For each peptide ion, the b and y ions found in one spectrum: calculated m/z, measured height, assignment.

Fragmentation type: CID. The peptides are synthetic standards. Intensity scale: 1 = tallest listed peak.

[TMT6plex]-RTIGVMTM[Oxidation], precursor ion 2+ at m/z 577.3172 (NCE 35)
166.053=0.02 y1
267.101=0.16 y2
329.216=0.03 b4^2
378.750=0.12 b5^2
386.271=0.07 b1
398.141=0.13 y3
444.270=0.35 b6^2
487.319=0.14 b2
494.794=1.00 b7^2
497.210=0.10 y4
554.231=0.26 y5
600.403=0.08 b3
657.424=0.06 b4
667.315=0.07 y6
756.493=0.28 b5
768.363=0.02 y7
887.533=0.30 b6
988.581=0.10 b7

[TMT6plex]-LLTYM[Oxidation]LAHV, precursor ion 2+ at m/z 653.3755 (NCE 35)
255.145=0.19 y2
326.182=0.04 y3
343.254=0.03 b1
425.710=0.04 y7^2
439.266=0.03 y4
456.338=0.03 b2
557.386=0.02 b3
586.302=0.06 y5
594.836=1.00 b8^2
720.449=0.05 b4
749.365=0.01 y6
850.413=0.02 y7
867.485=0.11 b5
963.497=0.03 y8
980.569=0.12 b6
1051.606=0.58 b7

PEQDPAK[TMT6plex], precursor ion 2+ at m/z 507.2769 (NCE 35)
227.103=0.10 b2
330.200=0.02 y4^2
355.161=0.14 b3
376.276=0.16 y1
394.229=0.06 y5^2
447.313=0.08 y2
458.750=0.07 y6^2
470.188=0.76 b4
544.366=1.00 y3
567.241=0.01 b5
638.278=0.03 b6
659.393=0.24 y4
787.451=0.18 y5
916.494=0.01 y6

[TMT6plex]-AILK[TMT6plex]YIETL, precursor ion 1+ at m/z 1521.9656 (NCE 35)
527.375=0.04 b3
884.633=0.61 b4
995.597=0.11 y6
1047.697=0.74 b5
1108.682=0.13 y7
1160.781=0.66 b6
1221.766=0.10 y8
1289.823=1.00 b7
1390.871=0.49 b8

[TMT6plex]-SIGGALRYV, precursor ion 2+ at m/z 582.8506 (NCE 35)
281.150=0.10 y2
317.202=0.24 b1
430.286=0.28 b2
437.251=0.07 y3
442.779=1.00 b7^2
487.308=0.10 b3
524.311=0.66 b8^2
544.329=0.21 b4
550.335=0.59 y4
615.366=0.48 b5
621.372=0.03 y5
678.393=0.10 y6
728.450=0.31 b6
735.415=0.38 y7
848.499=0.28 y8

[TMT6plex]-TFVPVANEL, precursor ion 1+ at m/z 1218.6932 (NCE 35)
478.286=0.35 b2
577.355=1.00 b3
642.346=0.27 y6
674.407=0.06 b4
741.414=0.04 y7
773.476=0.36 b5
844.513=0.31 b6
888.483=0.02 y8
958.556=0.22 b7
1087.599=0.61 b8

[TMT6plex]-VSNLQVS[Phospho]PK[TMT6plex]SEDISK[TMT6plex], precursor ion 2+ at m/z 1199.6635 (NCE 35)
376.276=0.04 y1
416.271=0.02 b2
463.308=0.08 y2
530.314=0.10 b3
576.392=0.32 y3
643.398=0.13 b4
681.406=0.02 y8^2
691.419=0.10 y4
771.456=0.31 b5
814.439=0.02 y10^2
820.461=0.08 y5
854.458=0.03 b11^2
870.525=0.25 b6
907.493=0.17 y6
911.971=0.02 b12^2
935.010=0.03 y12^2
968.513=0.03 b13^2
992.032=0.01 y13^2
1012.029=0.95 b14^2
1035.548=0.13 y14^2
1037.523=0.04 b7
1134.576=0.04 b8
1264.751=0.04 y7
1361.804=1.00 y8
1491.834=0.04 b9
1528.802=0.09 y9
1627.871=0.06 y10
1707.908=0.04 b11
1822.935=0.10 b12
1869.013=0.01 y12
1936.019=0.02 b13